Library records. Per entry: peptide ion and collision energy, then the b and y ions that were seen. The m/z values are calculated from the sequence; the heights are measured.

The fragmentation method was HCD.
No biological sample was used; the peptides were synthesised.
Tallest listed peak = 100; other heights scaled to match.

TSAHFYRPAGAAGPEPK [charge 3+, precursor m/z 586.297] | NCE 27
244.17 92 y2
397.18 17 b4
432.21 8 b7++
544.25 8 b5
580.29 50 b11++
598.32 8 y6
607.32 33 y12++
644.32 25 b13++
680.85 75 y13++
749.38 25 y14++
757.36 100 b15++
784.90 25 y15++

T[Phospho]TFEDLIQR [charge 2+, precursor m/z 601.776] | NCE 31
175.12 30 y1
303.18 19 y2
387.21 10 y6++
416.26 26 y3
460.75 8 y7++
529.35 26 y4
644.37 55 y5
773.42 100 y6
920.48 50 y7
1021.53 53 y8

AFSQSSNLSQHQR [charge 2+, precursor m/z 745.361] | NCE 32
175.12 22 y1
219.11 42 b2
303.18 19 y2
306.14 12 b3
440.24 31 y3
636.31 41 y11++
655.33 51 y5
768.41 30 y6
882.45 26 y7
969.49 59 y8
1056.52 100 y9
1184.58 18 y10
1271.61 35 y11

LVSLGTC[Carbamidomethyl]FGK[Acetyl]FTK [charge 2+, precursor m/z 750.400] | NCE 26
147.11 5 y1
213.16 39 b2
248.16 8 y2
300.19 29 b3
385.22 1 y6++
395.23 9 y3
413.28 2 b4
465.23 4 y7++
470.30 2 b5
515.75 4 y8++
544.27 10 y9++
565.33 4 y4
571.34 1 b6
600.81 12 y10++
622.36 18 y5
644.32 29 y11++
693.86 4 y12++
769.42 19 y6
929.45 29 y7
1030.50 26 y8
1087.52 100 y9
1105.57 1 b10
1200.61 20 y10
1287.64 71 y11
1386.71 2 y12

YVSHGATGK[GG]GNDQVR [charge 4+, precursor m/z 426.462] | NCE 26
175.12 16 y1
244.12 6 b4++
263.14 18 b2
274.19 20 y2
316.16 2 y5++
339.17 3 b9+++
344.67 3 y6++
363.52 2 y9+++
387.20 3 y10+++
396.19 3 b11+++
402.25 32 y3
406.21 3 y11+++
434.53 3 b12+++
451.89 15 y12+++
465.74 11 y7++
480.90 100 y13+++
494.25 13 y8++
508.25 33 b9++
510.24 3 b14+++
513.93 80 y14+++
517.27 42 y4
536.76 4 b10++
544.25 3 b5
544.78 17 y9++
580.29 9 y10++
608.81 19 y11++
615.29 4 b6
631.32 22 y5
651.30 3 b12++
677.33 5 y12++
688.34 61 y6
720.85 4 y13++

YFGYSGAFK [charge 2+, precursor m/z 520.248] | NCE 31
147.11 5 y1
294.18 16 y2
311.14 9 b2
365.22 4 y3
368.16 4 b3
422.24 8 y4
509.27 17 y5
672.34 9 y6
729.36 100 y7
876.43 33 y8

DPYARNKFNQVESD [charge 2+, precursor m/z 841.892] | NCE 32
134.04 9 y1
213.09 19 b2
221.08 18 y2
350.12 4 y3
376.15 16 b3
447.19 7 b4
449.19 5 y4
496.75 7 b8++
553.77 11 b9++
577.25 3 y5
603.29 10 b5
617.80 16 b10++
618.80 6 y10++
667.34 17 b11++
717.33 11 b6
731.86 21 b12++
735.85 5 y12++
775.37 16 b13++
784.38 100 y13++
838.36 3 y7
845.43 13 b7
966.45 5 y8
992.49 17 b8
1106.54 9 b9
1234.60 11 b10
1236.60 7 y10
1307.63 8 y11
1333.66 5 b11

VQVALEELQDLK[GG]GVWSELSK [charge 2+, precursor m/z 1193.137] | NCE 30
147.11 4 y1
228.13 83 b2
234.14 20 y2
327.20 55 b3
347.23 22 y3
398.24 47 b4
476.27 18 y4
511.32 24 b5
563.30 48 y5
640.37 28 b6
749.38 87 y6
769.41 37 b7
848.45 18 y7
882.49 26 b8
905.47 100 y8
994.52 10 y16++
1010.55 13 b9
1030.04 10 y17++
1079.57 14 y18++
1125.58 18 b10
1147.61 33 y9
1238.66 7 b11
1260.69 26 y10
1375.72 34 y11
1480.80 8 b12
1503.78 33 y12
1616.86 20 y13
1636.89 6 b14
1745.91 17 y14
1874.95 12 y15
1988.03 7 y16

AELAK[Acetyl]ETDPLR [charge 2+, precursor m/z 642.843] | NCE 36
175.12 13 y1
201.09 44 b2
288.20 1 y2
314.17 18 b3
385.21 4 b4
385.26 100 y3
450.74 5 y7++
486.26 2 y8++
500.28 5 y4
555.31 1 b5
601.33 20 y5
730.37 39 y6
900.48 33 y7
971.52 35 y8
1084.60 12 y9

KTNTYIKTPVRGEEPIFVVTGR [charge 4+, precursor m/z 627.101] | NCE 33
175.12 72 y1
216.63 2 y4++
230.15 3 b2
232.14 12 y2
333.19 47 y3
339.70 2 y6++
344.19 2 b3
432.26 100 y4
444.77 5 y8++
445.24 5 b4
475.77 9 b8++
531.32 72 y5
539.96 11 b14+++
572.31 36 b15+++
608.30 11 b5
678.39 87 y6
680.39 6 b12++
721.39 17 b6
744.91 5 b13++
778.43 41 y14++
791.48 3 y7
793.10 3 y21+++
809.43 55 b14++
828.96 16 y15++
849.48 11 b7
857.96 12 b15++
893.00 12 y16++
914.50 30 b16++
949.55 3 y17++
988.04 9 b17++

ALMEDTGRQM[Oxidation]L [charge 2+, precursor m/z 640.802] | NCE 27
132.10 3 y1
185.13 59 b2
279.14 8 y2
316.17 18 b3
407.20 4 y3
445.21 8 b4
501.74 7 b9++
548.74 51 y9++
560.24 6 b5
563.30 6 y4
605.28 7 y10++
620.32 35 y5
661.29 5 b6
721.37 41 y6
836.39 85 y7
874.41 12 b8
965.44 100 y8
1002.47 14 b9
1096.48 74 y9
1149.50 2 b10

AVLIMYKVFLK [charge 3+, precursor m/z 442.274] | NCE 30
147.11 20 y1
171.11 34 b2
260.20 10 y2
284.20 5 b3
399.25 5 y6++
407.27 13 y3
464.77 35 y7++
506.33 15 y4
521.31 37 y8++
577.85 41 y9++
627.39 4 y10++
634.43 23 y5
797.49 49 y6
928.53 100 y7
1041.62 19 y8